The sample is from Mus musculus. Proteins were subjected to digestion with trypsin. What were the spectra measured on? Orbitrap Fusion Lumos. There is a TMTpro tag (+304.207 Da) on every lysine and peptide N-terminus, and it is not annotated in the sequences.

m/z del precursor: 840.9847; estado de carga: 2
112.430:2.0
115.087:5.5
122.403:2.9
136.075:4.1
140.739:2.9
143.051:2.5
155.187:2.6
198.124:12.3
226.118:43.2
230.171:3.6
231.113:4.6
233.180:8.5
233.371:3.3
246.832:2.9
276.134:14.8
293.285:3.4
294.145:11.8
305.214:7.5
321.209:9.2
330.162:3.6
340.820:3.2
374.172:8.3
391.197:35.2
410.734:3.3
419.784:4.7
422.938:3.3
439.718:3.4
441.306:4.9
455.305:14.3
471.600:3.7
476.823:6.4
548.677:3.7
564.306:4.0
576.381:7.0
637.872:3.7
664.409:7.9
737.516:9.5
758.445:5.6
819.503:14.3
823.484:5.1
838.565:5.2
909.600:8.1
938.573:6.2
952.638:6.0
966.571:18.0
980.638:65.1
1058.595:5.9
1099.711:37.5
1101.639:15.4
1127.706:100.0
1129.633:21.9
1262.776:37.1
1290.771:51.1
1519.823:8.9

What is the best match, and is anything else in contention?
KTAAFYPQF
ID confidence: 0.99

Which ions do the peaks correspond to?
294.15  y2 +QF
391.20  y3 +P
737.52  b1 +K
838.57  b2 +T
909.60  b3 +A
980.64  b4 +A
1127.71  b5 +F
1290.77  b6 +Y
758.45  b8^2+ +PQ
276.13  y2-18
374.17  y3-17
952.64  a4
1099.71  a5
1262.78  a6
198.12  int PQ-28
226.12  int PQ
136.08  immonium Y
305.21  whole tag

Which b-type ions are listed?
b1, b2, b3, b4, b5, b6 and b8.

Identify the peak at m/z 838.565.
m/z 838.565 is identified as b2, representing the first 2 residues (KT), charge 1+.

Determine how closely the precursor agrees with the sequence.
By calculation the m/z is 840.9839, which means an error of +1.0 ppm.

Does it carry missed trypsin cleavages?
1, namely after K1.